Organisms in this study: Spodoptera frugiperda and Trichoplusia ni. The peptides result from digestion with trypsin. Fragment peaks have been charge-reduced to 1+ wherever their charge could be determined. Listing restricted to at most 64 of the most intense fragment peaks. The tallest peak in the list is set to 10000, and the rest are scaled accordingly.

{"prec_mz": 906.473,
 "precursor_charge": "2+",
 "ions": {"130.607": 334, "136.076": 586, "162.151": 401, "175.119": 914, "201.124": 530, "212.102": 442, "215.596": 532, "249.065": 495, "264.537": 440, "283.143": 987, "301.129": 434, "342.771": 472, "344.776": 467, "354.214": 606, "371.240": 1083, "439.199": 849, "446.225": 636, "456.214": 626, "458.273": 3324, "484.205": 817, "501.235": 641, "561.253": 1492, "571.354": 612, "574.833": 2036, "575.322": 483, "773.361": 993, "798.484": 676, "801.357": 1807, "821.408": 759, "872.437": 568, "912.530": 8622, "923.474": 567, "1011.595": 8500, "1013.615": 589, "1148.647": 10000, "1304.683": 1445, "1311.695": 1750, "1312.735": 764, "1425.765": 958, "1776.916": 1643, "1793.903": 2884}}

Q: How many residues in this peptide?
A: 16 residues long.

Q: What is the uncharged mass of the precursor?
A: Evaluating 2 × (m/z − 1.00728) gives 1810.931 Da.

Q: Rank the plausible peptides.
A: LSDANYHVNNLLSPVR
Estimated probability: 0.99

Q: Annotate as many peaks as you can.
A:
Y immonium 136.076
y1 175.119
b2 201.124
YH internal 301.129
y3-NH3 354.214
y3 371.240
y4 458.273
b5-NH3 484.205
b5 501.235
y5 571.354
y10(2+) 574.833
a7 773.361
y7 798.484
b7 801.357
y8 912.530
y9 1011.595
y10 1148.647
y12 1425.765